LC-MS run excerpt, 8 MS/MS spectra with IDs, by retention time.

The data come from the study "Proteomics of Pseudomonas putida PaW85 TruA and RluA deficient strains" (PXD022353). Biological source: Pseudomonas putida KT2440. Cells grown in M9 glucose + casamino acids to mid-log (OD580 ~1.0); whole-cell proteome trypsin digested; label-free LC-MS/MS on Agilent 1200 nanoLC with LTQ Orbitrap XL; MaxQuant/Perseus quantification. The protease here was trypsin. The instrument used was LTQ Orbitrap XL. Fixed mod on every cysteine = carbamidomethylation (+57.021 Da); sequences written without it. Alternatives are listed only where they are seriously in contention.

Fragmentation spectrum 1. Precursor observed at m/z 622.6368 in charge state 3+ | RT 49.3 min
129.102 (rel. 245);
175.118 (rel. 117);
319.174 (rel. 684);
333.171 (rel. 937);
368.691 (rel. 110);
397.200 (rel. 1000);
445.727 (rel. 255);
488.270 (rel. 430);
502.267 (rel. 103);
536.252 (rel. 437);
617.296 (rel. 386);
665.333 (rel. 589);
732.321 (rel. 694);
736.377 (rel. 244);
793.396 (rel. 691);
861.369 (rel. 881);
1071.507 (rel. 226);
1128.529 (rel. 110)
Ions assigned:
y1	175.118
y5	617.296
y6	732.321
b5	665.333
b5(2+)	333.171
b6	736.377
b6(2+)	368.691
b7	793.396
b7(2+)	397.200
Peptide matches:
  LREEHAGLLDDQEANR	90%
Precursor error: -7.6 ppm; Bond coverage: 6 of 15; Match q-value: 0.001; Precursor neutral mass: 1864.889 Da

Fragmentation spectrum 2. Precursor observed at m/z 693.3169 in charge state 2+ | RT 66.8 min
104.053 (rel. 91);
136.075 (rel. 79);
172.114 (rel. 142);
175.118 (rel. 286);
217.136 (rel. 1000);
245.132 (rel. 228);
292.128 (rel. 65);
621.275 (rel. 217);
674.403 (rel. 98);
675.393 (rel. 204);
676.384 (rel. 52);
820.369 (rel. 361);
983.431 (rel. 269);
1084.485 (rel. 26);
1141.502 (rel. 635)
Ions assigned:
y1	175.118
y5	621.275
y7	820.369
y8	983.431
y9	1084.485
y10	1141.502
b2	245.132
a2	217.136
int(YQ)	292.128
imm M	104.053
imm Y	136.075
Peptide matches:
  MIGTYQASCQAR	99%
Precursor error: -2.5 ppm; Bond coverage: 6 of 11; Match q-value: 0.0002; Precursor neutral mass: 1384.619 Da

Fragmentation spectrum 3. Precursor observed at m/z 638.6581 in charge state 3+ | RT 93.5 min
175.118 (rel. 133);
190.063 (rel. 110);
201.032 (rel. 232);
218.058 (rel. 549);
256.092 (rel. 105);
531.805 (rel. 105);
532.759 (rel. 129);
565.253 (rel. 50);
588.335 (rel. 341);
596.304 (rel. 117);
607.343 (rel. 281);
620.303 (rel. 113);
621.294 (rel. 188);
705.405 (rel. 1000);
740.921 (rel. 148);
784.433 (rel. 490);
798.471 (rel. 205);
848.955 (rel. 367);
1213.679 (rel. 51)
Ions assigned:
y7	798.471
y11	1213.679
y11(2+)	607.343
y13(2+)	705.405
y14(2+)	740.921
y15(2+)	784.433
y16(2+)	848.955
b2	218.058
a2	190.063
Peptide matches:
  GCESAPVTADKPAQLIEK	90%
Precursor error: -2.1 ppm; Bond coverage: 6 of 17; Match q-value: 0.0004; Precursor neutral mass: 1912.952 Da

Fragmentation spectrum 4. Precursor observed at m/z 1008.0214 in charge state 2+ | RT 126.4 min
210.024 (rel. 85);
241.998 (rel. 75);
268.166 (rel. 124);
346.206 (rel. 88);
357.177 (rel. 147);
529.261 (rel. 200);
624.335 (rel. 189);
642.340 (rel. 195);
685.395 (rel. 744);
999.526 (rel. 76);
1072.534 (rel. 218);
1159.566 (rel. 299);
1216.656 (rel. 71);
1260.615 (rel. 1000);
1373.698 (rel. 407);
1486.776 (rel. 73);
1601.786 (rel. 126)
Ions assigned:
y3	346.206
y6	685.395
y10	1072.534
y11	1159.566
y12	1260.615
y13	1373.698
y14	1486.776
y15	1601.786
b5	529.261
b6	642.340
b3-H2O	268.166
b6-H2O	624.335
int(IQD)	357.177
Peptide matches:
  ATIQDLITSGSQDPNKAQK	90%
Precursor error: -2.4 ppm; Bond coverage: 8 of 18; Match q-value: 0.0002; Precursor neutral mass: 2014.028 Da

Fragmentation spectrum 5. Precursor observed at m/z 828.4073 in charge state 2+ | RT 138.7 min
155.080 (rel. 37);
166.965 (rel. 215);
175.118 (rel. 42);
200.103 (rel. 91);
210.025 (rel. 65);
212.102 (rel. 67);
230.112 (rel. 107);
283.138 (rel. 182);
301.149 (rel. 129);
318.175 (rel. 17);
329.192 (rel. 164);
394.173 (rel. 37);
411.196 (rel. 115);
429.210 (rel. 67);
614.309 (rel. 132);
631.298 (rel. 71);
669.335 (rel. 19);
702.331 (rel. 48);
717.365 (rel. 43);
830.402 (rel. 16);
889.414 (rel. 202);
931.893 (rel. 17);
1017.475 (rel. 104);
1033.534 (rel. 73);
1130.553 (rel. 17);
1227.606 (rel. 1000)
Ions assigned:
y1	175.118
y6	717.365
y8	889.414
y9	1017.475
y10	1130.553
y11	1227.606
y11(2+)	614.309
b3	200.103
b4	301.149
b5	429.210
y12-H2O(2+)	669.335
b4-H2O	283.138
b5-H2O	411.196
int(TQ-H2O)	212.102
int(TQ)	230.112
Peptide matches:
  AGATQPLQGDEGGWLR	99%
Precursor error: -3.8 ppm; Bond coverage: 8 of 15; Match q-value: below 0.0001; Precursor neutral mass: 1654.800 Da

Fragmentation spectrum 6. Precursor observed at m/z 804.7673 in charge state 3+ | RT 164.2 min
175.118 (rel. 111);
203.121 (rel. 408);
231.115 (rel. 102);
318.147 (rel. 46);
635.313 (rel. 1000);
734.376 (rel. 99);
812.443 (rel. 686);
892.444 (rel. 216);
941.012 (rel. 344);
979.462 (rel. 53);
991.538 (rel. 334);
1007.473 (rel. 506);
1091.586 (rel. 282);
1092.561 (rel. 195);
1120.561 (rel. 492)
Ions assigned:
y1	175.118
y16(2+)	812.443
y19(2+)	941.012
y20(2+)	991.538
y22(2+)	1091.586
b2	231.115
b3	318.147
a2	203.121
Peptide matches:
  MVSLTGSIPTGAHIISATADSVKR	90%
Precursor error: -1.7 ppm; Bond coverage: 6 of 23; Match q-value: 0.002; Precursor neutral mass: 2411.280 Da
Another precursor seems to contribute: GQTSLLDSAVPSFER [z=2] - y5 635.313, y6 734.376, y8 892.444, y9 1007.473, y10 1120.561

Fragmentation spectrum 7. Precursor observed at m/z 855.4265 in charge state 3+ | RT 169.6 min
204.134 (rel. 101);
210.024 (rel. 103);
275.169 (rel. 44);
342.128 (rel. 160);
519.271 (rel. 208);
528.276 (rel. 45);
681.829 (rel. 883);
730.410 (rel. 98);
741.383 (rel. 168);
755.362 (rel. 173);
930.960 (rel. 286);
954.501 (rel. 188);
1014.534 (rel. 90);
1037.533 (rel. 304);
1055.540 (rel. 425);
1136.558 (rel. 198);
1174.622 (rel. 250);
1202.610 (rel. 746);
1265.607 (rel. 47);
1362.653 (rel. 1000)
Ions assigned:
y2	204.134
y3	275.169
y7	730.410
y10	1136.558
y11	1265.607
y12	1362.653
y12(2+)	681.829
y13(2+)	755.362
b7	741.383
b9	954.501
b10	1055.540
b10(2+)	528.276
b11	1202.610
b10-H2O	1037.533
b10-H2O(2+)	519.271
a11	1174.622
int(PED)	342.128
Peptide matches:
  AGEERVVNVTFPEDYQNLDLAGK	90%
Precursor error: +0.9 ppm; Bond coverage: 9 of 22; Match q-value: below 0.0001; Precursor neutral mass: 2563.258 Da

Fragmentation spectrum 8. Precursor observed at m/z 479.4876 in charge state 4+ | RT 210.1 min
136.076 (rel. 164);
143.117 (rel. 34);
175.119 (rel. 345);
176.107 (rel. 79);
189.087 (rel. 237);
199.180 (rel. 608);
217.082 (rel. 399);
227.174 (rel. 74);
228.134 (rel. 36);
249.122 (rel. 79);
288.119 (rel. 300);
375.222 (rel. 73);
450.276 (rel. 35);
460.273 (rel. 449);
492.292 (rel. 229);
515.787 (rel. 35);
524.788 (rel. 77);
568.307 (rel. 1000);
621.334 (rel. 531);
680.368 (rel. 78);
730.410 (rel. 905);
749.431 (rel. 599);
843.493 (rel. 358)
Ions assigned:
y1	175.119
y4	492.292
y5	621.334
y6	749.431
y6(2+)	375.222
y8(2+)	460.273
y9(2+)	524.788
y10(2+)	568.307
b2	249.122
y9-H2O(2+)	515.787
int(SE-CO)	189.087
int(SE)	217.082
int(SEA)	288.119
Peptide matches:
  FTMDDGLSEAVKEAFVR	99%
Precursor error: +1.0 ppm; Bond coverage: 8 of 16; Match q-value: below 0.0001; Precursor neutral mass: 1913.921 Da